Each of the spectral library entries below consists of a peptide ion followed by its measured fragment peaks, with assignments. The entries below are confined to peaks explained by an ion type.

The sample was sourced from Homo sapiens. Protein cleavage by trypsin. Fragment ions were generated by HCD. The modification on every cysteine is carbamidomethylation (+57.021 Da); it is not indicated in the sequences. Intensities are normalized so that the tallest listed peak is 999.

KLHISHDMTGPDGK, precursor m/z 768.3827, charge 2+
110.071 114 immonium H
129.102 159 y1-H2O
186.123 41 y2-H2O
204.134 423 y2
223.155 177 LH-CO internal
224.175 63 b2-H2O
242.185 42 b2
251.149 395 LH internal
319.160 35 y3
351.247 34 a3
361.232 193 b3-H2O
364.232 75 LHI internal
379.243 212 b3
398.202 28 y4-H2O
416.211 187 y4
455.224 31 y5-H2O
464.334 108 a4
473.234 351 y5
474.314 43 b4-H2O
475.304 30 b4-NH3
492.327 286 b4
532.267 26 b9²⁺
560.781 39 b10²⁺
574.281 227 y6
579.267 35 y11²⁺
579.359 95 b5
638.789 104 y12-H2O²⁺
647.794 999 y12²⁺
666.820 270 b12²⁺
695.327 70 b13²⁺
704.338 367 y13²⁺
705.323 372 y7
716.419 74 b6
759.377 377 prec-H2O²⁺
820.343 160 y8
831.445 198 b7
957.405 239 y9
962.483 134 b8
1026.425 128 y10-H2O
1044.438 902 y10
1063.533 109 b9
1120.556 123 b10
1157.523 439 y11
1294.583 173 y12
1332.622 268 b12
1407.672 71 y13
Probability correct: 99%

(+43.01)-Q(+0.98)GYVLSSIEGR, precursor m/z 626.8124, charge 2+
145.061 110 a1
158.093 31 y1-NH3
173.056 350 b1
173.128 111 LS-CO internal
175.119 154 y1
201.123 98 LS internal
230.077 236 b2
232.141 132 y2
361.182 34 y3
365.146 341 a3
393.140 501 b3
474.266 70 y4
492.210 164 b4
561.301 190 y5
630.317 34 y6-H2O
648.330 609 y6
761.414 999 y7
860.484 691 y8
1023.540 31 y9
1080.569 336 y10
Probability correct: 99%